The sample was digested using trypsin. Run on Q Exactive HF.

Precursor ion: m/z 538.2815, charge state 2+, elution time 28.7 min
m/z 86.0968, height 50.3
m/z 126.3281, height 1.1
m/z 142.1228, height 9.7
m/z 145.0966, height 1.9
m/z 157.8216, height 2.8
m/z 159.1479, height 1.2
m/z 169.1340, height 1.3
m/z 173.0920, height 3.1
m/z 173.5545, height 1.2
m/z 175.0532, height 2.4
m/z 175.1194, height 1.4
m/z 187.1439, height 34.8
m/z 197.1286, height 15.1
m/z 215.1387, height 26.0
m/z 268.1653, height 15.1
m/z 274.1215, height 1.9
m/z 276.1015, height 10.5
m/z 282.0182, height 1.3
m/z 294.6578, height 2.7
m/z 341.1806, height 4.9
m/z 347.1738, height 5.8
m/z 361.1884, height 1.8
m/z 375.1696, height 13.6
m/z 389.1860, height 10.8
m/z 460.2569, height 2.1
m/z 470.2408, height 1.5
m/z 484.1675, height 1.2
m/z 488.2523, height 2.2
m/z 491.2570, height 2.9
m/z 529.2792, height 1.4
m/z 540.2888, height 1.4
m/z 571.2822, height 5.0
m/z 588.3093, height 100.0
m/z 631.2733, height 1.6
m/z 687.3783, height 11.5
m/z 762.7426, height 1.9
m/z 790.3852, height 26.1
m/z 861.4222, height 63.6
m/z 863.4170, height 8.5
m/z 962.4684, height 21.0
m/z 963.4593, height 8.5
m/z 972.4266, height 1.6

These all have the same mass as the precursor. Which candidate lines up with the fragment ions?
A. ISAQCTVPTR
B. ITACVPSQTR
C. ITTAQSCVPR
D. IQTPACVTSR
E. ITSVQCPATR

The answer is B. Matched b and y ion counts: 2 for A, 11 for B, 4 for C, 2 for D and 4 for E.

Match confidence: confident, 99%
Explained peaks:
86.0968: imm. L/I
145.0966: internal TA-CO
173.0920: internal TA
175.0532: internal AC
175.1194: y1
187.1439: a2
197.1286: b2-H2O
215.1387: b2
268.1653: b3-H2O
274.1215: internal ACV
276.1015: internal TAC
294.6578: y5(2+)
361.1884: a4
375.1696: internal TACV
389.1860: b4
460.2569: a5
470.2408: b5-H2O
488.2523: b5
491.2570: y4
529.2792: p-H2O(2+)
571.2822: y5-NH3
588.3093: y5
687.3783: y6
790.3852: y7
861.4222: y8
962.4684: y9